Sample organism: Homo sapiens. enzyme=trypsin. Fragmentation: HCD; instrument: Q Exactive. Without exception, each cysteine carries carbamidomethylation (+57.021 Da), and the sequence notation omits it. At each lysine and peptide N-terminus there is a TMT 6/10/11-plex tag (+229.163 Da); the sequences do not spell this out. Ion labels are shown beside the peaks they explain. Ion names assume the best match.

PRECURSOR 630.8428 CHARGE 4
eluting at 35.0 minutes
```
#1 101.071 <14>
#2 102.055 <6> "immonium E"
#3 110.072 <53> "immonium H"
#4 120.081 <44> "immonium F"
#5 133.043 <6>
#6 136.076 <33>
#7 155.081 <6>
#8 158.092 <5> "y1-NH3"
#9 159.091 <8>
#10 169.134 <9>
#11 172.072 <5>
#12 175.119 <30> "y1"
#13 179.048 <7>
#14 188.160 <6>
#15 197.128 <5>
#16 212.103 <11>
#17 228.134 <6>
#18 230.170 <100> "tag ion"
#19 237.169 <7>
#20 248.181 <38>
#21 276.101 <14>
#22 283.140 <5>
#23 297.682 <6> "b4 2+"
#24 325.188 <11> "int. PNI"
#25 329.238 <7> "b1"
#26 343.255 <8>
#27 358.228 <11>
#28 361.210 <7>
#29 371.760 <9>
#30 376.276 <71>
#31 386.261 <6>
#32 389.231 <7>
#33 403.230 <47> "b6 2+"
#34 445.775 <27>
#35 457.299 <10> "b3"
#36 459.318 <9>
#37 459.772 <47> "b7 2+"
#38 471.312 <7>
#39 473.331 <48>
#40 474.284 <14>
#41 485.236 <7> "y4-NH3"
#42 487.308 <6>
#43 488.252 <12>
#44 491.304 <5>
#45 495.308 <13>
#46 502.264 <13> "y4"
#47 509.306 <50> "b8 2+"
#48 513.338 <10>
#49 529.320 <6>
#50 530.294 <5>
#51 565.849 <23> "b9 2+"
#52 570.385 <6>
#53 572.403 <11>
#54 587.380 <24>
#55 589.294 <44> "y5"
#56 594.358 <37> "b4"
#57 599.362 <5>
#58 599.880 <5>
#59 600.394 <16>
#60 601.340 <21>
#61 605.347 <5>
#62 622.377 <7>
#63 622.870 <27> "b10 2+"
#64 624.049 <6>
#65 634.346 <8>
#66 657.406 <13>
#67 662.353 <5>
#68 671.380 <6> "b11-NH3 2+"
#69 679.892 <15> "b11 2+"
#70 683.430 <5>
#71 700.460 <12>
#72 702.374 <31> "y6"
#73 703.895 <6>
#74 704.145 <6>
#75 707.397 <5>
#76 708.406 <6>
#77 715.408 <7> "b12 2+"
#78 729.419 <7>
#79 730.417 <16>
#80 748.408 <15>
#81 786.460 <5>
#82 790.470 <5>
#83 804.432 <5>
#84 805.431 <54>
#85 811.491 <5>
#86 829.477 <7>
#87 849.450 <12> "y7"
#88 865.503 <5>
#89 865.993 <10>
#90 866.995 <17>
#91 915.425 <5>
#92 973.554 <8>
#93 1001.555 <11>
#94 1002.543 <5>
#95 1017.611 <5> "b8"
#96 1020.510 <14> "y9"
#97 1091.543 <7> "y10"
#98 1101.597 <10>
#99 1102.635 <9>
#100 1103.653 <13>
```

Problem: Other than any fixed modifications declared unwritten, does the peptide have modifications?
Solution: No modification to report.

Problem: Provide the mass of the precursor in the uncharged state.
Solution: Multiplying (m/z − 1.00728) by 4 gives a neutral mass of 2519.342 Da.

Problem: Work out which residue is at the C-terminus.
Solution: R, that is, arginine.

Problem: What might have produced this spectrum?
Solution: VAGHPNIVINNAAGNFISPTER, probability 0.99

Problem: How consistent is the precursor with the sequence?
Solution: m/z calculated: 630.8435. Resulting error: -1.1 ppm.

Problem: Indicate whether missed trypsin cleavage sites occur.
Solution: The peptide contains none.

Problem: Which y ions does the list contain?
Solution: y1, y4, y5, y6, y7, y9 and y10.